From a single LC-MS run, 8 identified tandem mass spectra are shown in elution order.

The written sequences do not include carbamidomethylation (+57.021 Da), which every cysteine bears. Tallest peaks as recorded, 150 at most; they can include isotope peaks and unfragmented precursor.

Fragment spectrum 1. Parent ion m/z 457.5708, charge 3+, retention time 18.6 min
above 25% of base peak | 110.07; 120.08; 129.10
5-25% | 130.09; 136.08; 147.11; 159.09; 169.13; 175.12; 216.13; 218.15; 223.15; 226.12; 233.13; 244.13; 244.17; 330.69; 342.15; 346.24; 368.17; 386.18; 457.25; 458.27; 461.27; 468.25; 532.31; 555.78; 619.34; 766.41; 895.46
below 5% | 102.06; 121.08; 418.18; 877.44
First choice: M[Oxidation]LSKEFSADKAK
Est. probability: 0.99
Assignments: {"129.10": "y1-H2O", "120.08": "imm(F)", "147.11": "y1", "532.31": "y5", "233.13": "a2", "619.34": "y6", "368.17": "b6-NH3++", "218.15": "y2", "130.09": "y1-NH3", "766.41": "y7", "346.24": "y3", "461.27": "y4", "895.46": "y8", "244.13": "int(DK)", "216.13": "int(SK)", "555.78": "y10++", "877.44": "y8-H2O", "121.08": "imm(F) M+1", "102.06": "imm(E)"}

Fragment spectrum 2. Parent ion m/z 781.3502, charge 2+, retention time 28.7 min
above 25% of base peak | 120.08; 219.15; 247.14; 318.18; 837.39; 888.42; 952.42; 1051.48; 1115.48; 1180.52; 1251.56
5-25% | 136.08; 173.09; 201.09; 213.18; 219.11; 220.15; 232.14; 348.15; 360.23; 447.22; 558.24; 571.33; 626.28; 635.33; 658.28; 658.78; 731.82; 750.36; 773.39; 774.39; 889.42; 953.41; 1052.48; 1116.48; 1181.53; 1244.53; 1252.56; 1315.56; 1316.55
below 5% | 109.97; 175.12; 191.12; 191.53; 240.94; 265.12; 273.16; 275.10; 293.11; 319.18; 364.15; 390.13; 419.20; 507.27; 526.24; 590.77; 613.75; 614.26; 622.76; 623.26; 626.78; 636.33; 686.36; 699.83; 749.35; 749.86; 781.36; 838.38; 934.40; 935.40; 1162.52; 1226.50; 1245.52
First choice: VFAEYDSDQM[Oxidation]KGR
Est. probability: 0.99
Assignments: {"219.15": "a2", "247.14": "b2", "120.08": "imm(F)", "1051.48": "y9-CH4SO", "1251.56": "y11-CH4SO", "888.42": "y8-CH4SO", "318.18": "b3", "1115.48": "y9", "1180.52": "y10-CH4SO", "837.39": "y7", "952.42": "y8", "201.09": "int(AE)", "773.39": "y7-CH4SO", "1315.56": "y11", "1252.56": "y11-CH4SO M+1", "219.11": "int(FA)", "1244.53": "y10", "635.33": "y5", "232.14": "y2", "348.15": "int(FAE)", "571.33": "y5-CH4SO", "658.28": "y11++", "889.42": "y8-CH4SO M+1", "626.28": "y11-CH4SO++", "136.08": "imm(Y)", "1116.48": "y9 M+1", "1316.55": "y11 M+1", "558.24": "y9++", "953.41": "y8 M+1", "173.09": "int(AE-CO)", "360.23": "y3", "1181.53": "y10-CH4SO M+1", "220.15": "a2 M+1", "731.82": "y12++", "774.39": "y7-CH4SO M+1", "447.22": "b4", "658.78": "y11++ M+1", "750.36": "y6", "590.77": "y10-CH4SO++", "526.24": "y9-CH4SO++", "191.12": "int(FA-CO)", "626.78": "y11-CH4SO++ M+1", "319.18": "b3 M+1", "686.36": "y6-CH4SO", "293.11": "int(EY)", "175.12": "y1", "419.20": "y7++", "749.35": "precursor-CH4SO++", "613.75": "y10-H2O++", "636.33": "y5 M+1", "265.12": "int(EY-CO)", "364.15": "int(AEY)", "622.76": "y10++", "275.10": "int(EY-H2O)", "749.86": "precursor-CH4SO++ M+1", "1226.50": "y10-H2O", "934.40": "y8-H2O", "623.26": "y10++ M+1", "507.27": "y4", "614.26": "y10-H2O++ M+1"}

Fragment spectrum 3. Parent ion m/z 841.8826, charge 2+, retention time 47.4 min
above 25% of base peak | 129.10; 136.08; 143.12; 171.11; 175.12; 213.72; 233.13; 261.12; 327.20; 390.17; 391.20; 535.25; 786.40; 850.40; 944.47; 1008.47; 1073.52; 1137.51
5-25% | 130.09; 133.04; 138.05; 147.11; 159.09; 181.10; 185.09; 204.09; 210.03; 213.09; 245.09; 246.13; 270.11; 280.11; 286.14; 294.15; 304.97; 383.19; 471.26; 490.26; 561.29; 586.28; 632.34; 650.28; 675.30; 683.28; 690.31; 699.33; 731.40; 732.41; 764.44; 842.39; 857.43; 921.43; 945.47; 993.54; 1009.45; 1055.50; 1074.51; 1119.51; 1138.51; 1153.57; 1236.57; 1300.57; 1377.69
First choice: LGDPYESASIDGSPM[Oxidation]K
Est. probability: 0.99
Assignments: {"391.20": "y3", "136.08": "imm(Y)", "1008.47": "y10", "1073.52": "y11-CH4SO", "944.47": "y10-CH4SO", "327.20": "y3-CH4SO", "390.17": "int(PYE)", "129.10": "y1-H2O", "535.25": "y5", "171.11": "b2", "1137.51": "y11", "786.40": "y8-CH4SO", "850.40": "y8", "143.12": "a2", "286.14": "b3", "147.11": "y1", "921.43": "y9", "1300.57": "y12", "471.26": "y5-CH4SO", "1236.57": "y12-CH4SO", "650.28": "y6", "857.43": "y9-CH4SO", "130.09": "y1-NH3", "1138.51": "y11 M+1", "586.28": "y6-CH4SO", "690.31": "y13-H2O++", "383.19": "b4", "945.47": "y10-CH4SO M+1", "1119.51": "y11-H2O", "270.11": "int(GDP)", "675.30": "b6", "294.15": "y2"}

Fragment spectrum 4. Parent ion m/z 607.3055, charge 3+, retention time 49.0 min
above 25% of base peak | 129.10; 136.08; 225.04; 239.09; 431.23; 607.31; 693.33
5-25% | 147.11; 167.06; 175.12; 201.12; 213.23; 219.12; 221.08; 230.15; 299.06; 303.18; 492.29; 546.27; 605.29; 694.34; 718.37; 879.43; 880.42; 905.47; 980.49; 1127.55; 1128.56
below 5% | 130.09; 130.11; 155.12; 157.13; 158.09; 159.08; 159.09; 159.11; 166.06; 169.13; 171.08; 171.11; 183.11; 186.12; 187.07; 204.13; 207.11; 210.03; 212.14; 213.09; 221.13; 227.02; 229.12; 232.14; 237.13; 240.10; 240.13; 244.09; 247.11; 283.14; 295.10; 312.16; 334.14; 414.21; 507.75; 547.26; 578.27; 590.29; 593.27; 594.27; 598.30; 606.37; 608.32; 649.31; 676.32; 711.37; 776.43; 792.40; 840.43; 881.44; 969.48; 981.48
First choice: TKDGYKFTSVFDQAGR
Est. probability: 0.98
Assignments: {"693.33": "y6", "431.23": "y4", "136.08": "imm(Y)", "175.12": "y1", "546.27": "y5", "694.34": "y6 M+1", "879.43": "y8", "980.49": "y9", "1127.55": "y10", "230.15": "b2", "1128.56": "y10 M+1", "303.18": "y3", "414.21": "y4-NH3", "840.43": "b7", "158.09": "y1-NH3", "547.26": "b5-H2O", "792.40": "y7", "212.14": "b2-H2O", "232.14": "y2", "676.32": "b6-NH3"}

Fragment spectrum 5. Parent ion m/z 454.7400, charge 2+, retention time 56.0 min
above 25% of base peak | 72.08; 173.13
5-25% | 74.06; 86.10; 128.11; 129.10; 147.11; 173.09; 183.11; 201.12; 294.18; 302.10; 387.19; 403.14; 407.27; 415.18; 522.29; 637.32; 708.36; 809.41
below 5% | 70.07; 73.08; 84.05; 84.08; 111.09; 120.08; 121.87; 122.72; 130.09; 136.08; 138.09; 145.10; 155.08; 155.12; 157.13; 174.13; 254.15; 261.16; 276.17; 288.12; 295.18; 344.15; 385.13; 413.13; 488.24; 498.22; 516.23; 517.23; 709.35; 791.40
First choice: VTADDLFK
Est. probability: 0.99
Assignments: {"72.08": "imm(V)", "173.13": "a2", "294.18": "y2", "708.36": "y6", "302.10": "int(ADD)", "201.12": "b2", "809.41": "y7", "147.11": "y1", "522.29": "y4", "637.32": "y5", "86.10": "imm(L/I)", "403.14": "int(TADD)", "74.06": "imm(T)", "129.10": "y1-H2O", "407.27": "y3", "173.09": "int(TA)", "183.11": "b2-H2O", "415.18": "int(ADDL)", "387.19": "b4", "145.10": "int(TA-CO)", "344.15": "int(DDL)", "84.08": "imm(K-NH3)", "120.08": "imm(F)", "130.09": "y1-NH3", "276.17": "y2-H2O", "174.13": "a2 M+1", "295.18": "y2 M+1", "791.40": "y7-H2O", "73.08": "imm(V) M+1", "288.12": "int(TAD)", "155.08": "int(TA-H2O)", "254.15": "b3-H2O", "261.16": "int(LF)"}

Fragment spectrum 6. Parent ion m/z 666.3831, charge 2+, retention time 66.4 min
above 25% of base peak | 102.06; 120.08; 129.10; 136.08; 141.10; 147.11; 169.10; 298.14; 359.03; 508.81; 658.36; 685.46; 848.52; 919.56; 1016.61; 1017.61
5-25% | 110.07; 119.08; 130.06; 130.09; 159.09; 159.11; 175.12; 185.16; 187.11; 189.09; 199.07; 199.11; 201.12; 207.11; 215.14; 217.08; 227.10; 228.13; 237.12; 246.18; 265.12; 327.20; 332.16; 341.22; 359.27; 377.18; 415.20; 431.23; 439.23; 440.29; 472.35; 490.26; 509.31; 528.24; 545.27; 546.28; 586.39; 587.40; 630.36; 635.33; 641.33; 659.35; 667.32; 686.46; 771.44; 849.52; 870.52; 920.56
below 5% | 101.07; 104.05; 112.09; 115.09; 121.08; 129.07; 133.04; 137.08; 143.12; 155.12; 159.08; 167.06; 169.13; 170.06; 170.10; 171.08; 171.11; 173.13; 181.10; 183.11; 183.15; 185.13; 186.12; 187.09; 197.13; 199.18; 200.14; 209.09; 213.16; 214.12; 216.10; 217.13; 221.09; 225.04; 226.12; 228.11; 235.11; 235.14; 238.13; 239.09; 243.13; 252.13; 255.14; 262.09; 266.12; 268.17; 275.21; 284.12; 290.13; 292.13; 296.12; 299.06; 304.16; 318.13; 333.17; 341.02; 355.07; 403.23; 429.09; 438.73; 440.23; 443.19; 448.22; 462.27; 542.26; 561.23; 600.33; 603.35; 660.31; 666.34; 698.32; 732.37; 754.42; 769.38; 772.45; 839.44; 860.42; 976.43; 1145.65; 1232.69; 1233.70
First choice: VSEPAYVNIIVK
Est. probability: 0.99
Assignments: {"169.10": "b2-H2O", "1016.61": "y9", "102.06": "imm(E)", "136.08": "imm(Y)", "508.81": "y9++", "848.52": "y7", "129.10": "y1-H2O", "658.36": "int(PAYVNI)", "685.46": "y6", "919.56": "y8", "147.11": "y1", "1017.61": "y9 M+1", "298.14": "b3-H2O", "586.39": "y5", "332.16": "int(PAY)", "187.11": "b2", "545.27": "int(PAYVN)", "159.11": "a2", "246.18": "y2", "199.07": "int(SE-H2O)", "509.31": "y9++ M+1", "849.52": "y7 M+1", "130.09": "y1-NH3", "920.56": "y8 M+1", "228.13": "int(NI)", "359.27": "y3", "327.20": "int(VNI)", "207.11": "int(AY-CO)", "431.23": "int(PAYV)", "686.46": "y6 M+1", "217.08": "int(SE)", "490.26": "int(YVNI)", "659.35": "int(PAYVNI) M+1", "440.29": "int(VNII)", "472.35": "y4", "341.22": "int(NII)", "377.18": "int(YVN)", "227.10": "int(EP)", "546.28": "int(PAYVN) M+1", "189.09": "int(SE-CO)", "199.11": "int(EP-CO)", "185.16": "int(IV-CO)", "587.40": "y5 M+1", "214.12": "int(VN)", "1232.69": "y11", "209.09": "int(EP-H2O)", "170.10": "b2-H2O M+1", "200.14": "int(NI-CO)", "448.22": "int(AYVN)", "235.11": "int(AY)", "1233.70": "y11 M+1", "860.42": "b8", "1145.65": "y10", "333.17": "int(PAY) M+1", "213.16": "int(IV)", "137.08": "imm(Y) M+1", "186.12": "int(VN-CO)"}

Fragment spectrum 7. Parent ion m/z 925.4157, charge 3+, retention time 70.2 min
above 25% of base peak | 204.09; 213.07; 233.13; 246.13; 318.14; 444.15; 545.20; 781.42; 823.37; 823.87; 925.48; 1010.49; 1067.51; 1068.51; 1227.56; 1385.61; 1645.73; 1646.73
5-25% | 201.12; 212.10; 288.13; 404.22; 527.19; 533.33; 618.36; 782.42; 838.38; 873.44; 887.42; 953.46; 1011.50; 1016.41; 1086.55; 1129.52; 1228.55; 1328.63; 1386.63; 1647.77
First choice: CIPCGETPTIPYGTCGGGDYTLGATR
Est. probability: 0.90
Assignments: {"1067.51": "y11", "1385.61": "y14", "1645.73": "y16", "1227.56": "y12", "781.42": "y7", "246.13": "a2", "823.37": "y16++", "1010.49": "y10", "545.20": "int(PCGET)", "1646.73": "y16 M+1", "823.87": "y16++ M+1", "1068.51": "y11 M+1", "444.15": "int(PCGE)", "318.14": "int(PYG)", "1011.50": "y10 M+1", "404.22": "y4", "1129.52": "b10", "1016.41": "b9", "953.46": "y9", "618.36": "y6", "782.42": "y7 M+1"}

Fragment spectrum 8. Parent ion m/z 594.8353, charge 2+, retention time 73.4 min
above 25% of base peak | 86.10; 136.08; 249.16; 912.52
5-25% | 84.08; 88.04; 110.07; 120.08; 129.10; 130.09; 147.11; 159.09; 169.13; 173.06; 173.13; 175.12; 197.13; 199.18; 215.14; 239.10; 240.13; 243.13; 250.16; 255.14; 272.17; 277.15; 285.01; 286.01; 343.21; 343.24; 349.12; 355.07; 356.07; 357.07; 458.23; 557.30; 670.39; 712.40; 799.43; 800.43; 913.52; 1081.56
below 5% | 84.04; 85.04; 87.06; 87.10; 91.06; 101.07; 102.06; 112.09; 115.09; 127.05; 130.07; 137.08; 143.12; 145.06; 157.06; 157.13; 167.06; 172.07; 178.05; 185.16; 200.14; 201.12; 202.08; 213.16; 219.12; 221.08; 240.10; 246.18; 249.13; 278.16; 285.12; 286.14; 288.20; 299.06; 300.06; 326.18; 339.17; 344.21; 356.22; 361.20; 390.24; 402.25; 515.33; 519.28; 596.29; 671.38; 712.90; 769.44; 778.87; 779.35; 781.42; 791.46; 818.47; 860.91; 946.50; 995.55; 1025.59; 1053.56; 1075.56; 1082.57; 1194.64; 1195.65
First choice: YLLEIVDAPR
Est. probability: 0.99
Assignments: {"86.10": "imm(L/I)", "136.08": "imm(Y)", "249.16": "a2", "912.52": "y8", "277.15": "b2", "799.43": "y7", "670.39": "y6", "343.21": "y3", "243.13": "int(LE)", "175.12": "y1", "557.30": "y5", "913.52": "y8 M+1", "215.14": "int(LE-CO)", "255.14": "y2-NH3", "272.17": "y2", "458.23": "y4", "800.43": "y7 M+1", "88.04": "imm(D)", "250.16": "a2 M+1", "87.10": "imm(L/I) M+1", "781.42": "y7-H2O", "137.08": "imm(Y) M+1", "286.14": "int(VDA)", "278.16": "b2 M+1", "356.22": "int(LLE)", "84.04": "imm(E-H2O)", "213.16": "int(IV)", "102.06": "imm(E)", "1025.59": "y9", "390.24": "b3", "185.16": "int(IV-CO)", "519.28": "b4", "112.09": "imm(R-NH3)", "326.18": "y3-NH3", "344.21": "y3 M+1"}

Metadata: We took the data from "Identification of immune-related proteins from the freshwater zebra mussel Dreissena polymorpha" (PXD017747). The biological material was derived from Dreissena polymorpha. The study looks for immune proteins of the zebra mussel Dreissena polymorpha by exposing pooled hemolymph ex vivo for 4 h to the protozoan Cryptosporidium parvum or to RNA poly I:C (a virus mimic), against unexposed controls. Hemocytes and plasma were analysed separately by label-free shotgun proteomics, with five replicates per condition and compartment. Hemolymph centrifuged into hemocytes (Tri-reagent extraction) and plasma (acetone precipitation); short SDS-PAGE migration, single band, trypsin digestion; nanoLC C18 90 min gradient, Q Exactive HF data-dependent Top20, spectral counting. Proteolysis: trypsin. Note that the instrument was Q Exactive HF.